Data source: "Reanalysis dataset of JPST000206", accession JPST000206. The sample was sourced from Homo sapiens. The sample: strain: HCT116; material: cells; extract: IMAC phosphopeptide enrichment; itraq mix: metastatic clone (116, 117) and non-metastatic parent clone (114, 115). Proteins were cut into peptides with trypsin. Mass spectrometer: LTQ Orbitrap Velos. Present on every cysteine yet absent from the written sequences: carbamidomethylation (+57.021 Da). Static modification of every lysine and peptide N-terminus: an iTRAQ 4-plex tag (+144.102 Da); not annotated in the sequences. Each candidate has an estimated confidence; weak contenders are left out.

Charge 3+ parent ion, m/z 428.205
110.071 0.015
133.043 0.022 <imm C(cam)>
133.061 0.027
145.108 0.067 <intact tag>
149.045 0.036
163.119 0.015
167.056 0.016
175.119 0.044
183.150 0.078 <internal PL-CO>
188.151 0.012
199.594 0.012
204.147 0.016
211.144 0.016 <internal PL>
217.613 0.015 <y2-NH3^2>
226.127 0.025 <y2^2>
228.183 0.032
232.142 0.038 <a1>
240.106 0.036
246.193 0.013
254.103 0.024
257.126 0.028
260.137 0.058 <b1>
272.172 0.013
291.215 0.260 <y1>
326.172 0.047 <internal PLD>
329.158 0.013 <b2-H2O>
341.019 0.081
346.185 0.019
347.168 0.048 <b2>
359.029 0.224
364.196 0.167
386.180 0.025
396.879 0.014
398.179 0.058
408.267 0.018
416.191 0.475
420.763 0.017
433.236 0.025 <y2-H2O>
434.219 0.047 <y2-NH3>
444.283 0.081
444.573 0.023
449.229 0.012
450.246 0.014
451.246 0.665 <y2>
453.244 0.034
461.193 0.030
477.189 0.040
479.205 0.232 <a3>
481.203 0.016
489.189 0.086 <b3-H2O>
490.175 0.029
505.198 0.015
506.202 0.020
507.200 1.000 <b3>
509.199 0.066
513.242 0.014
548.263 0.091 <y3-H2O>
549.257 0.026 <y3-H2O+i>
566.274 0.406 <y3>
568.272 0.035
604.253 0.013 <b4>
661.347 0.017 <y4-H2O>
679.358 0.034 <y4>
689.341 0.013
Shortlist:
* DSCPLDCK (confident)
Calculated monoisotopic mass: 1281.5937 Da
Intensity explained: 64%
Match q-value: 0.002
Taxon: Homo sapiens